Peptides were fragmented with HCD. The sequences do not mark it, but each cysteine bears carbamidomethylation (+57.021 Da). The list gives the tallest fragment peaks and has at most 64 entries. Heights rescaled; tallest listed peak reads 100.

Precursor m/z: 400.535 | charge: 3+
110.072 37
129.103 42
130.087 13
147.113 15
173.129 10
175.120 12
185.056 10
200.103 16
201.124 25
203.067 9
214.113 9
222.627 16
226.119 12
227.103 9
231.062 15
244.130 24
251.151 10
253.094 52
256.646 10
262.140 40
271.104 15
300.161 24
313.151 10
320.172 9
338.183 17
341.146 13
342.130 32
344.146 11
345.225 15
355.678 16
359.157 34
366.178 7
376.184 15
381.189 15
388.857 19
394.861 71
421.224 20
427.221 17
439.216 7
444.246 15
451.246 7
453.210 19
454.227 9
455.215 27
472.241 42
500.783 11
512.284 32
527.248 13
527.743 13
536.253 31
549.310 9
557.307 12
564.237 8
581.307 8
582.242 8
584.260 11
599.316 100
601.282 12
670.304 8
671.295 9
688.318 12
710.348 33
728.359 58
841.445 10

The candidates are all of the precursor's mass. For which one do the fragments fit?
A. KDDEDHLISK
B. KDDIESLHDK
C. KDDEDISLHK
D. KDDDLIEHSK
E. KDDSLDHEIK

Chosen: B (KDDIESLHDK). How many b and y ions match? 7 for A, 17 for B, 7 for C, 7 for D and 7 for E.

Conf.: 99%
Identified fragments: y1 = 147.11 | y2 = 262.14 | y3++ = 200.10 | y4 = 512.28 | y4++ = 256.65 | y5 = 599.32 | y5++ = 300.16 | y6 = 728.36 | y7 = 841.45 | y7++ = 421.22 | y9++ = 536.25 | b2 = 244.13 | b3 = 359.16 | b4 = 472.24 | b5 = 601.28 | b6 = 688.32 | b9++ = 527.25 | y1-H2O = 129.10 | y1-NH3 = 130.09 | y3-H2O = 381.19 | y5-H2O = 581.31 | y6-H2O = 710.35 | y6-H2O++ = 355.68 | y9-NH3++ = 527.74 | b2-H2O = 226.12 | b2-NH3 = 227.10 | b3-H2O = 341.15 | b3-NH3 = 342.13 | b4-H2O = 454.23 | b4-NH3 = 455.22 | b5-NH3 = 584.26 | b6-H2O = 670.30 | b6-NH3 = 671.30 | a4 = 444.25 | precursor-NH3+++ = 394.86 | SL-CO internal = 173.13 | SL internal = 201.12 | DD-CO internal = 203.07 | DD internal = 231.06 | LH internal = 251.15 | HD internal = 253.09 | SLH-H2O internal = 320.17 | SLH internal = 338.18 | DDI internal = 344.15 | LHD internal = 366.18 | SLHD internal = 453.21 | H immonium = 110.07